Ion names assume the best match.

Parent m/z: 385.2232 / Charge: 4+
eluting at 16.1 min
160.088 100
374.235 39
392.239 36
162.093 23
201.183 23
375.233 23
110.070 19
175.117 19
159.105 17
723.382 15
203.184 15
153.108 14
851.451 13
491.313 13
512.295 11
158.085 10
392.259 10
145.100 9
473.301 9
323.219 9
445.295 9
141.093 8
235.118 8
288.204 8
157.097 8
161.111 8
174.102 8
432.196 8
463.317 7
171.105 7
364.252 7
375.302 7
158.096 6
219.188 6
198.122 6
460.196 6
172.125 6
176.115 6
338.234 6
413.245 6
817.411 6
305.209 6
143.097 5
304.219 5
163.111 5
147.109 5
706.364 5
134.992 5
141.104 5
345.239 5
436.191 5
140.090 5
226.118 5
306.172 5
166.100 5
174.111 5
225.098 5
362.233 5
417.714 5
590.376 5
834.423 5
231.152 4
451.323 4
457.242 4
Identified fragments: 175.117 y1 | 288.204 y2 | 375.233 y3 | 512.295 y4 | 723.382 y7 | 851.451 y8 | 392.239 b1 | 491.313 b2 | 590.376 b3 | 706.364 y7-NH3 | 834.423 y8-NH3 | 417.714 y8-NH3^2 | 473.301 b2-H2O | 364.252 a1 | 463.317 a2 | 110.070 immonium H | 305.209 cleaved tag
Shortlist:
1) [+304.2054]-SVVPQGGPHSLR (confidence 0.99)
Precursor mass error: -2.7 ppm; Protein: Basement membrane-specific heparan sulfate proteoglycan core protein (Hspg2, Q05793); Residues: 1685-1696; Species: Mus musculus; Measured neutral mass: 1536.864 Da; Order not shown by the fragments: G6-P8

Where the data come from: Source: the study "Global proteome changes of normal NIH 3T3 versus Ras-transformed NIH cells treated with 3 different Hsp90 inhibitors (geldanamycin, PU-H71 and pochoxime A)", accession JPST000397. The sample under study is from Mus musculus. Conditions of this sample: material: cultured fibroblast cells; time: 24 h treatment; medium: DMEM with 10% fetal bovine serum; mixed in run: normal NIH-3T3 and Ras-transformed NIH-3T3 cells treated with vehicle (DMSO), geldanamycin, PU-H71 or pochoxime A. Protease used: trypsin. The measurements were made on TripleTOF 5600.